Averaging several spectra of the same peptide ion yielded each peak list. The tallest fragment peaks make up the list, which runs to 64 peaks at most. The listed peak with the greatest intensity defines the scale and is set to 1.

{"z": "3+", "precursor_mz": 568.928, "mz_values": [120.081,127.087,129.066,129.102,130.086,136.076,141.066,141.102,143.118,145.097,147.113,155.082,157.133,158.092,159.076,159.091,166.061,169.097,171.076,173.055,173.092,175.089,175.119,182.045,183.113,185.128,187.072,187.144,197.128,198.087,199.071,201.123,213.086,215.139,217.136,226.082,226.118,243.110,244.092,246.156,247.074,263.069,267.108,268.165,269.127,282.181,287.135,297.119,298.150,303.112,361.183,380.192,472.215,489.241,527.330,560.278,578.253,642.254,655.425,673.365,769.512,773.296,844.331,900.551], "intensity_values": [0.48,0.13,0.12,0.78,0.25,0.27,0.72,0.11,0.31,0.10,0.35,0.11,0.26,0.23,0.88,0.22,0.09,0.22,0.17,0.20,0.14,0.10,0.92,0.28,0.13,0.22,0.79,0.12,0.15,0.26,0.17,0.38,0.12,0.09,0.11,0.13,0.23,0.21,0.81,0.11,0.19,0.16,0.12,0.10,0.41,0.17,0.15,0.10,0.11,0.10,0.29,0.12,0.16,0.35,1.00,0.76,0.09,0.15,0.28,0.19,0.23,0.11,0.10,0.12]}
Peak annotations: 175.12 = y1+ +R, 361.18 = y3+ +GE, 489.24 = y4+ +Q, 560.28 = y5+ +A, 673.37 = y6+ +L, 263.07 = b2+ +DM(+15.99), 642.25 = b5+ +LEH, 773.30 = b6+ +M, 844.33 = b7+ +A, 158.09 = y1-NH3+, 287.14 = y2-NH3+, 472.22 = y4-NH3+, 199.07 = b2-CH4SO+, 578.25 = b5-CH4SO+, 380.19 = internal-LEH
Sequence: DM(+15.99)LEHMASTLAQGER
Chance of being right: 80%
Alternatives: DMLEHM(+15.99)ASTLAQGER - 15%
Too few site-determining ions to place the modification firmly.

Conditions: The sample was obtained from Escherichia coli. Precursors were fragmented using HCD.